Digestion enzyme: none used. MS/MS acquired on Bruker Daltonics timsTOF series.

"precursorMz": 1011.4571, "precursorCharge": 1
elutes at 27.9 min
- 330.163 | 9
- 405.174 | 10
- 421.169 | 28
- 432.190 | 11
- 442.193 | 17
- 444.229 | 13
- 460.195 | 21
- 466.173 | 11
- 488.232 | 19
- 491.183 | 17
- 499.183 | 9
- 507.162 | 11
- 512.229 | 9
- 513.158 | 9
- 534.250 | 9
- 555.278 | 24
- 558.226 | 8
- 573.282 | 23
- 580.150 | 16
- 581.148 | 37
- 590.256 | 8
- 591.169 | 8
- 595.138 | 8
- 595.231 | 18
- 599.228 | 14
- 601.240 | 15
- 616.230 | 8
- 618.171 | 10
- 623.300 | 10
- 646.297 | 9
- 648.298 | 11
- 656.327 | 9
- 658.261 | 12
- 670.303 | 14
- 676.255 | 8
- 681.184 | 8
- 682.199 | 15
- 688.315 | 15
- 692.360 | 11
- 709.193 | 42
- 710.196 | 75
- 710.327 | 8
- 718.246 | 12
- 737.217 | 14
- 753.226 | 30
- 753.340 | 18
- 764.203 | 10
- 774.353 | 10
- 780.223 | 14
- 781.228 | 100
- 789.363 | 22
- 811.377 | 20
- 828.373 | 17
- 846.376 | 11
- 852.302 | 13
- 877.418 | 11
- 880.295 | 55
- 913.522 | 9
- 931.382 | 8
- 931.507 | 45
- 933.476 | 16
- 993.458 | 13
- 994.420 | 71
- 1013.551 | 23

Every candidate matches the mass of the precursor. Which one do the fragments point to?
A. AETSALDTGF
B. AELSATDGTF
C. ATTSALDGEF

AETSALDTGF, candidate A. b and y ions with a match: 8 for A, 4 for B and 1 for C.

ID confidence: confident, 99%
Assigned peaks: int(LDT) at 330.163 | y4-H2O at 421.169 | b5-H2O at 442.193 | b5 at 460.195 | y5-H2O at 534.250 | b6-H2O at 555.278 | b6 at 573.282 | y6 at 623.300 | b7-H2O at 670.303 | b7 at 688.315 | y7 at 710.327 | b8 at 789.363 | y8 at 811.377 | b9-H2O at 828.373 | b9 at 846.376 | prec-H2O at 993.458 | prec-NH3 at 994.420